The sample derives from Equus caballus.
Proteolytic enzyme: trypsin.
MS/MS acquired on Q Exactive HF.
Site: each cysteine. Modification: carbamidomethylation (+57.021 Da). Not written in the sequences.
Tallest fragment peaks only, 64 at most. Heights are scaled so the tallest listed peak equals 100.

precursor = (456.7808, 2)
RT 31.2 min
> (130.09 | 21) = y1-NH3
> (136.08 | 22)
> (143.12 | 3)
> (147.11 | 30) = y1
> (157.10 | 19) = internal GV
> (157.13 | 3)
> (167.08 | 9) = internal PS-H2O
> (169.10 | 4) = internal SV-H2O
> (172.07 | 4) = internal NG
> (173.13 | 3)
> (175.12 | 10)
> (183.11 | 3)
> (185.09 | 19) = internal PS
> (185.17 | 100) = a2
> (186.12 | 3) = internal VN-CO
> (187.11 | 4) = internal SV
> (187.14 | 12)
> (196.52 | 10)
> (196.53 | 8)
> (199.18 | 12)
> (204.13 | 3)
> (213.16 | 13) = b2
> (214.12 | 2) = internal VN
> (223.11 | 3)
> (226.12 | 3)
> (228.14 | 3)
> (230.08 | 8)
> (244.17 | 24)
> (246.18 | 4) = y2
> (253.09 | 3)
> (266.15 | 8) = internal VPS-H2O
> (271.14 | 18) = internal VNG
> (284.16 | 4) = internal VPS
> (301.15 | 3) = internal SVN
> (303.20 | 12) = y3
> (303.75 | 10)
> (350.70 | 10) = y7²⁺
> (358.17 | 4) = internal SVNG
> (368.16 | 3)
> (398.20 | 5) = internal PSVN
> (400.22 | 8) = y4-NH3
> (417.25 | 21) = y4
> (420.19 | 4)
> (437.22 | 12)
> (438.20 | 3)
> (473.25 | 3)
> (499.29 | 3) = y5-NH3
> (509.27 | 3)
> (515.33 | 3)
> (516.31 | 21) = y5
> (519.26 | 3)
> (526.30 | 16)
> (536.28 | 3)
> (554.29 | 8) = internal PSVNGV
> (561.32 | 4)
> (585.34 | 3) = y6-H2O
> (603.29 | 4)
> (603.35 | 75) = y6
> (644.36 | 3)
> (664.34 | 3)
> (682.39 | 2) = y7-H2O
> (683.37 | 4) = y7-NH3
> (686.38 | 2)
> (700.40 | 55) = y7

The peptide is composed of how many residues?
It has 9 residues.

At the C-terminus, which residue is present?
That is lysine (K).

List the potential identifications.
LVPSVNGVK, 0.99

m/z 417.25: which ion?
The peak at m/z 417.25 comes from y4, that is, the last 4 residues (NGVK), charge 1+.

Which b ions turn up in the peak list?
b2.